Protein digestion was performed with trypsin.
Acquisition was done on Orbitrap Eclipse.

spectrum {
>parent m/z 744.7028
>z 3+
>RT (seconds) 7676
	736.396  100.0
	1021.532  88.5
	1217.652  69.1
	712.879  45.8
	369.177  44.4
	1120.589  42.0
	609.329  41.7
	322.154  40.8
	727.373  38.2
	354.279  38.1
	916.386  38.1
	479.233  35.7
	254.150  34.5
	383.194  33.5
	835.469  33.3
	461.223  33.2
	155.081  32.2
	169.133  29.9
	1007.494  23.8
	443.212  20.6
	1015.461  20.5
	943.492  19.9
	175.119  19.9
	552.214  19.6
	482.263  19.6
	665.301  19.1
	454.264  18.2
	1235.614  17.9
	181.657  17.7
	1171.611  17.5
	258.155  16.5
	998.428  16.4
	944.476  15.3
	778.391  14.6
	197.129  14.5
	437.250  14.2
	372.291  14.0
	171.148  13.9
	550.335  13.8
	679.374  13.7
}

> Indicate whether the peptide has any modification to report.
No, there is none to report.

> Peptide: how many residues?
Peptide length = 20 residues.

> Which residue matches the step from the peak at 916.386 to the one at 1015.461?
The gap is 99.075, which matches valine (V), residue mass 99.068.

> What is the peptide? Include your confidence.
VVDQNMNDVPVGEVGEIVYR, firm

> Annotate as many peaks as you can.
169.133 -> int(VP-CO); 171.148 -> a(2); 175.119 -> y(1); 197.129 -> int(VP); 254.150 -> int(PVG); 383.194 -> int(PVGE); 437.250 -> y(3); 482.263 -> int(PVGEV); 550.335 -> y(4); 609.329 -> y(11) 2+; 679.374 -> y(5); 736.396 -> y(6); 835.469 -> y(7); 916.386 -> b(8); 998.428 -> b(9)-NH3; 1015.461 -> b(9); 1021.532 -> y(9); 1120.589 -> y(10); 1217.652 -> y(11)